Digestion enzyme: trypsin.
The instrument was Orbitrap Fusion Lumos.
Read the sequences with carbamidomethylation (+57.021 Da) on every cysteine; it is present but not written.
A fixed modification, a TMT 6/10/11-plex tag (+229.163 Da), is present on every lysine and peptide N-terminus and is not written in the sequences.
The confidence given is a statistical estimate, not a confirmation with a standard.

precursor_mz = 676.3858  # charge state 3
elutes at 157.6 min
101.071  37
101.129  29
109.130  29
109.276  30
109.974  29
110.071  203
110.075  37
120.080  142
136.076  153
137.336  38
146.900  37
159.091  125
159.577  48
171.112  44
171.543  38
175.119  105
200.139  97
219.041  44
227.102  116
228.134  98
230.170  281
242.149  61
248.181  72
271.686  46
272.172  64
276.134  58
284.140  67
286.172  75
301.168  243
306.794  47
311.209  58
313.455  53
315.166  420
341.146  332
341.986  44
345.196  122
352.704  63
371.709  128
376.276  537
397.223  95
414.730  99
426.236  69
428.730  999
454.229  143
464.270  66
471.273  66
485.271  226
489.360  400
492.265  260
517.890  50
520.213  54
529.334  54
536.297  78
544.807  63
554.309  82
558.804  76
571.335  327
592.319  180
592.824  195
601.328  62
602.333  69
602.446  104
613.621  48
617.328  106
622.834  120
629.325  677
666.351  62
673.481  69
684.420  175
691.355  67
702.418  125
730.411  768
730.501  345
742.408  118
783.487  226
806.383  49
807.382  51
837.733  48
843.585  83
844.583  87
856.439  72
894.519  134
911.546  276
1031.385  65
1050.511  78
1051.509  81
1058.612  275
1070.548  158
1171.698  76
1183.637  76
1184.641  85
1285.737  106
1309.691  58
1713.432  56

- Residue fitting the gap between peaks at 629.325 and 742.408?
  The gap amounts to 113.083; the matching residue is leucine or isoleucine (L/I) at residue mass 113.084.

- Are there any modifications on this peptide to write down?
  No, none to report.

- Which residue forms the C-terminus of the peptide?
  R, that is, arginine.

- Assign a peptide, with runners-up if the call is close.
  DFHINLFQVLPWLR (confidence 99%)

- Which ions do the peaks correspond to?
  175.119 -> y1; 571.335 -> y4; 286.172 -> y4++; 684.420 -> y5; 783.487 -> y6; 911.546 -> y7; 1058.612 -> y8; 1171.698 -> y9; 1285.737 -> y10; 345.196 -> b1; 492.265 -> b2; 629.325 -> b3; 315.166 -> b3++; 742.408 -> b4; 371.709 -> b4++; 428.730 -> b5++; 485.271 -> b6++; 558.804 -> b7++; 622.834 -> b8++; 554.309 -> y4-NH3; 894.519 -> y7-NH3; 464.270 -> a2; 601.328 -> a3; 200.139 -> internal IN-CO; 228.134 -> internal IN; 276.134 -> internal FQ; 284.140 -> internal PW; 397.223 -> internal LPW; 101.071 -> Q immonium; 110.071 -> H immonium; 120.080 -> F immonium; 159.091 -> W immonium; 230.170 -> cleaved tag

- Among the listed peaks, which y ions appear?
  y1, y4, y5, y6, y7, y8, y9 and y10.

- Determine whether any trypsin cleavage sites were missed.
  No.

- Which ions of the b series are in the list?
  b1, b2, b3, b4, b5, b6, b7 and b8.